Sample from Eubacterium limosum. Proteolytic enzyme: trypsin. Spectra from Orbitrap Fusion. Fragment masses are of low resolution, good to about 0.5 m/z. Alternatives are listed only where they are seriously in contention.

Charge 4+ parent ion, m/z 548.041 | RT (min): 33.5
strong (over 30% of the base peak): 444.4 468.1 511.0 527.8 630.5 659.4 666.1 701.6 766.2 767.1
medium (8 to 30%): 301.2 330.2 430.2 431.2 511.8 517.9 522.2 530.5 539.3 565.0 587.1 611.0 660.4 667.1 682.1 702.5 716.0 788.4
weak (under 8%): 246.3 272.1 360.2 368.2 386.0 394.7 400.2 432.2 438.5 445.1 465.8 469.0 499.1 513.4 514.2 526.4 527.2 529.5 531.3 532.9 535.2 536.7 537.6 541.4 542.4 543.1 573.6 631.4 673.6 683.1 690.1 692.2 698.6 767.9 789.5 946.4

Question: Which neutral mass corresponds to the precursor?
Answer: With 1.00728 as the proton mass, (m/z − 1.00728) × 4 = 2188.135 Da.

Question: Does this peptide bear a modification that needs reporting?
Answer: No, none to report.

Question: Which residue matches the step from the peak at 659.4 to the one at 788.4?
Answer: The match is glutamate (E): gap 129.0, residue mass 129.0.

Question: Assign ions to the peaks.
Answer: 246.3 y2, 360.2 y3, 431.2 y4, 659.4 y6, 330.2 y6(2+), 788.4 y7, 430.2 y8(2+), 565.0 b11(2+), 630.5 b12(2+), 666.1 b13(2+), 701.6 b14(2+), 468.1 b14(3+), 766.2 b15(2+), 511.0 b15(3+), 587.1 b17(3+), 611.0 b18(3+), 444.4 b8(2+) or b13(3+), 432.2 y4 13C, 660.4 y6 13C, 789.5 y7 13C

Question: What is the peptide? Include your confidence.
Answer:
1. HSIEVAHLAGLMAAELDANVK, 0.99

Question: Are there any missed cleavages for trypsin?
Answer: There are none.